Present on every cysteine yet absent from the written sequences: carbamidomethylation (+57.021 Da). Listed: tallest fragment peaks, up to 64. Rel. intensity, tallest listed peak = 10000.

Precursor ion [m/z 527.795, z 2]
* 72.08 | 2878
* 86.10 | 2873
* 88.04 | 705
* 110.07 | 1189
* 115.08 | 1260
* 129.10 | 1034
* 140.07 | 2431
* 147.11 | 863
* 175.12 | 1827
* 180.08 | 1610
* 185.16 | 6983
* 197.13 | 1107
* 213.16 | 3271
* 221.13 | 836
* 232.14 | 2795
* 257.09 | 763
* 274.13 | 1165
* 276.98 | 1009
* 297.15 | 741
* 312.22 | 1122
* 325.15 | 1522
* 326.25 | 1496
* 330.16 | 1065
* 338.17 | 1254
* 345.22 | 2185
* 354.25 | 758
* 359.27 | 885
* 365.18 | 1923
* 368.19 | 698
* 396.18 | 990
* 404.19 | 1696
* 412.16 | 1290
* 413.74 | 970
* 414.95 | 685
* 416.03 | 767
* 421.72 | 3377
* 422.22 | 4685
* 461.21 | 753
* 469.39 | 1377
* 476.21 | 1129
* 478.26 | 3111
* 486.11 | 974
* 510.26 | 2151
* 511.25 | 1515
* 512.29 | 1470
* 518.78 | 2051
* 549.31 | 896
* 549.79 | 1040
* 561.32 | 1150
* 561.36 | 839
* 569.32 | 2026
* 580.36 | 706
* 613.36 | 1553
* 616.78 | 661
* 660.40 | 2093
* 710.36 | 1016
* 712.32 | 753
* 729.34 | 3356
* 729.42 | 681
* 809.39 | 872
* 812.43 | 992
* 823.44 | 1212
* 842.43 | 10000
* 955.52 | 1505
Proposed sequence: VILCSHLGR (confidence 99%)
Modified residues: only the fixed ones; Formula: C45H79N15O12S; Theoretical neutral mass: 1053.5753 Da; Backbone bonds with an ion: 7 of 8; Measured neutral mass: 1053.575 Da; Order not shown by the fragments: S5-H6
Identified fragments: 72.08 -> imm. V; 86.10 -> imm. L/I; 110.07 -> imm. H; 175.12 -> y1+; 185.16 -> a2+; 213.16 -> b2+; 232.14 -> y2+; 345.22 -> y3+; 365.18 -> y6++; 421.72 -> y7++; 478.26 -> y8++; 518.78 -> parent-H2O++; 569.32 -> y5+; 710.36 -> b6+; 712.32 -> y6-NH3+; 729.34 -> y6+; 823.44 -> b7+; 842.43 -> y7+; 955.52 -> y8+

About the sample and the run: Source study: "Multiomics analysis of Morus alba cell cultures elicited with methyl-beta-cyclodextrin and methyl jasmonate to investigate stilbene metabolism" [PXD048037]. Sample: Morus alba. Sample details: material: suspension culture cells; extract: total protein, phenol extraction, tryptic digest. Digested with trypsin. Acquisition: CID on 6550 iFunnel Q-TOF LC/MS.